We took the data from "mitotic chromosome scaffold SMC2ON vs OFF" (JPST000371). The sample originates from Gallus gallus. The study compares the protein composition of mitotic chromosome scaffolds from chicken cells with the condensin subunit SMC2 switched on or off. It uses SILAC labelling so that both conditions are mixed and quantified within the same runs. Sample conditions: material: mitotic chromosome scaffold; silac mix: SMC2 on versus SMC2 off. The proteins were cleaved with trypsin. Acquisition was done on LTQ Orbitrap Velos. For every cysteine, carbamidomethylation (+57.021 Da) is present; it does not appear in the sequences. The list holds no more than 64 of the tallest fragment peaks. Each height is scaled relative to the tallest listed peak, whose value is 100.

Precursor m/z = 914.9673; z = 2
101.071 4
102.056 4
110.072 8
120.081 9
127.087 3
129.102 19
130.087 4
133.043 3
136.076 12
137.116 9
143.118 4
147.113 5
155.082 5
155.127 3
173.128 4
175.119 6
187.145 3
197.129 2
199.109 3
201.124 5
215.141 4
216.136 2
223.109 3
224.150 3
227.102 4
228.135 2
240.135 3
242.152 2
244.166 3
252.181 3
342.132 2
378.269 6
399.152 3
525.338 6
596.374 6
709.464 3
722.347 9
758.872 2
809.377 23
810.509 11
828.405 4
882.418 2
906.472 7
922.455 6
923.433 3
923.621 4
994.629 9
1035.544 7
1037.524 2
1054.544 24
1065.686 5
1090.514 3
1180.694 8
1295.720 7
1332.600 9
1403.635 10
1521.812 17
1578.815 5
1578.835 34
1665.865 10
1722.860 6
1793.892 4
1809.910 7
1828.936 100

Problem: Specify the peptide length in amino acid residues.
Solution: Length: 17 residues.

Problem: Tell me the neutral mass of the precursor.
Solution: The expression (m/z − 1.00728) × 2 evaluates to 1827.920 Da.

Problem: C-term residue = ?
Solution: The residue is lysine (K).

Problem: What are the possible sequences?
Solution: YSGPEDDAAITLAFSK[Label:13C(6)15N(2)]K[Label:13C(6)15N(2)], very high

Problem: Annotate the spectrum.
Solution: y1 (155.13) | y3 (378.27) | y4 (525.34) | y5 (596.37) | y6 (709.46) | y7 (810.51) | y9 (994.63) | y11 (1180.69) | y12 (1295.72) | y14 (1521.81) | y15 (1578.84) | y16 (1665.87) | y1-H2O (137.12) | a2 (223.11) | precursor (1828.94) | internal PED (342.13) | internal GPED (399.15) | E immonium (102.06) | F immonium (120.08) | Y immonium (136.08)

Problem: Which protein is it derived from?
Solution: DNA topoisomerase 2-alpha (TOP2A, O42130), residues 641 to 657.

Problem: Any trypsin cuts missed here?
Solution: There are none.